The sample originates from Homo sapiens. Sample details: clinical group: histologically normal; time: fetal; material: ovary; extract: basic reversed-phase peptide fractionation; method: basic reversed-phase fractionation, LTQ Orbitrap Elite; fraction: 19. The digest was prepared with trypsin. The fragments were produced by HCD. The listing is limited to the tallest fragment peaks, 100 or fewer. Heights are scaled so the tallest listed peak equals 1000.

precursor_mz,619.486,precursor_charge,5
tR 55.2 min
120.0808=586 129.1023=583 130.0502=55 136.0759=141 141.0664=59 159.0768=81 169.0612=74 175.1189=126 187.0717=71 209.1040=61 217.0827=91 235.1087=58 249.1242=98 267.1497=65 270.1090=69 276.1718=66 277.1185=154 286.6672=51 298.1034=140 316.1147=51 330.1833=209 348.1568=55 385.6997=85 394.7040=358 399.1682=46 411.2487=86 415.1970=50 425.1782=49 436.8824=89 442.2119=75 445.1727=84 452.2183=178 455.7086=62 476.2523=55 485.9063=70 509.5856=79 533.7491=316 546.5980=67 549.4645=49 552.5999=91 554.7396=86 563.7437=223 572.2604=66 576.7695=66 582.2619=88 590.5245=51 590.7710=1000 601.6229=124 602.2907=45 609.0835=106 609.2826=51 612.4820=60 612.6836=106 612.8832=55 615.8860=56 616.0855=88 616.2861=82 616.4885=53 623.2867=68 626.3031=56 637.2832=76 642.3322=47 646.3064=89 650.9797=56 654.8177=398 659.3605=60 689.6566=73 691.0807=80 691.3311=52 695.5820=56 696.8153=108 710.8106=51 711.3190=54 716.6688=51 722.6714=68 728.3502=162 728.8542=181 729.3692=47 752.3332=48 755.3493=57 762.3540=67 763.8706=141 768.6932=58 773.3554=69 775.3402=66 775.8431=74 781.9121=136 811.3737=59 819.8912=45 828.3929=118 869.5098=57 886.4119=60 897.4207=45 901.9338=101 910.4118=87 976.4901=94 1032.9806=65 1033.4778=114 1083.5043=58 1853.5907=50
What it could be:
1. EGEFEKAHTDFFEAFKNYDESGSPRR - 0.99
PTMs: none
Elemental formula: C137H193N37O46
Monoisotopic mass: 3092.3900 Da
Cleavages seen: 16 of 25
From protein: COP9 signalosome complex subunit 2 (COPS2, P61201)
Protein positions: 248-273
Protein's organism: Homo sapiens
Measured neutral mass: 3092.394 Da
Residues the ladder does not order: E1-G2, F4-H8, D10-F11, G22-R25
Fragment annotation: y1 = 175.12 | y5++ = 286.67 | y6 = 659.36 | y6++ = 330.18 | y7++ = 394.70 | y8++ = 452.22 | y9++ = 533.75 | y10++ = 590.77 | y11++ = 654.82 | y11+++ = 436.88 | y12++ = 728.35 | y12+++ = 485.91 | y13++ = 763.87 | y13+++ = 509.59 | y14++ = 828.39 | y14+++ = 552.60 | y15++ = 901.93 | y15+++ = 601.62 | y17++ = 1032.98 | y18++ = 1083.50 | y18+++ = 722.67 | b2 = 187.07 | b3 = 316.11 | y3-NH3 = 411.25 | y6-NH3 = 642.33 | y7-H2O++ = 385.70 | y8-NH3 = 886.41 | y10-NH3++ = 582.26 | y11-NH3++ = 646.31 | y13-NH3++ = 755.35 | y14-NH3++ = 819.89 | b2-H2O = 169.06 | b3-H2O = 298.10 | b4-H2O = 445.17 | b7-H2O = 773.36 | b8-H2O = 910.41 | b8-H2O++ = 455.71 | b10-H2O++ = 563.74 | b11-H2O++ = 637.28 | b12-H2O++ = 710.81 | b13-H2O++ = 775.34 | a2 = 159.08 | p-H2O^5 = 615.89 | p-NH3^5 = 616.09 | int(AH) = 209.10 | int(TD) = 217.08 | int(EF-CO) = 249.12 | int(FK) = 276.17 | int(EF) = 277.12 | int(FEA) = 348.16 | int(AHTD) = 425.18 | int(FEKA) = 476.25 | immonium F = 120.08 | immonium Y = 136.08 | p-NH3^5 iso1 = 616.29 | p-NH3^5 iso2 = 616.49 | b12-H2O++ iso1 = 711.32 | y12++ iso1 = 728.85 | b13-H2O++ iso1 = 775.84 | y17++ iso1 = 1033.48